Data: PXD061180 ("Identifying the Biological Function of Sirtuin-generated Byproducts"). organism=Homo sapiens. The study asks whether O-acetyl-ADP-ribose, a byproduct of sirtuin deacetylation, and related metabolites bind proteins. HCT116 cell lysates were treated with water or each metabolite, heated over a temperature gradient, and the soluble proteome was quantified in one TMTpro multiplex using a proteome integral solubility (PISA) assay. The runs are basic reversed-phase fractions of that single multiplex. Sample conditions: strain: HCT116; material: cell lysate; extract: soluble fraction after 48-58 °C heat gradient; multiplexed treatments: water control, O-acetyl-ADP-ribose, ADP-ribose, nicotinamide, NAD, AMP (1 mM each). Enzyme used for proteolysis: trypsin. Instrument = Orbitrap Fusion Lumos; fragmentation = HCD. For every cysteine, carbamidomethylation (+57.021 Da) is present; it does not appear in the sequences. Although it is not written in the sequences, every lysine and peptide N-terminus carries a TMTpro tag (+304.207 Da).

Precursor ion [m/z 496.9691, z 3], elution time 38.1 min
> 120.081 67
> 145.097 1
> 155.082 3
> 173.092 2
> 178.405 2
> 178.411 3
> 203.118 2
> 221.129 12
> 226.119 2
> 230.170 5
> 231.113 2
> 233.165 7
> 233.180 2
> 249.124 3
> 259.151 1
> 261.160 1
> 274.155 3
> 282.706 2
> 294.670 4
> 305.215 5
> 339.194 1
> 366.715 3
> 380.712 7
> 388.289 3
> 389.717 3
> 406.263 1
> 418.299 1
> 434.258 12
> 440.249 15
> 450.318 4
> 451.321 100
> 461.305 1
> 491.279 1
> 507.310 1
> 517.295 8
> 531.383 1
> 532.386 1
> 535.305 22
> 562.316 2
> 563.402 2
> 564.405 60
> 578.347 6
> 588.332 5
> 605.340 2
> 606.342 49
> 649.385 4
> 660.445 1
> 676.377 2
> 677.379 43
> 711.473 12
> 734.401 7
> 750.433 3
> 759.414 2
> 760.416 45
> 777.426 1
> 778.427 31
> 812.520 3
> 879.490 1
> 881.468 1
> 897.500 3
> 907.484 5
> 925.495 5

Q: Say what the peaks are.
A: y1 (451.321), Imm-F (120.081), y2 (564.405), b3 (606.342), b5-H2O (760.416), b4 (677.379), b5 (778.427), b2 (535.305), y3 (711.473), b1 (434.258), internal TF-CO (221.129), b2-H2O (517.295), internal FL-CO (233.165), a3 (578.347), b6 (925.495), cleaved tag (305.215), b6-H2O (907.484), b3-H2O (588.332), a4 (649.385), internal TA-H2O (155.082), a5 (750.433), internal TF (249.124), y4 (812.520), a6 (897.500), internal TA (173.092), y2(2+) (282.706), internal TF-H2O (231.113), a2 (507.310), a1 (406.263), internal FL (261.160), internal TA-CO (145.097)

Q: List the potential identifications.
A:
1) ETAATFLK, probability 0.99

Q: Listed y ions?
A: y1, y2, y3 and y4.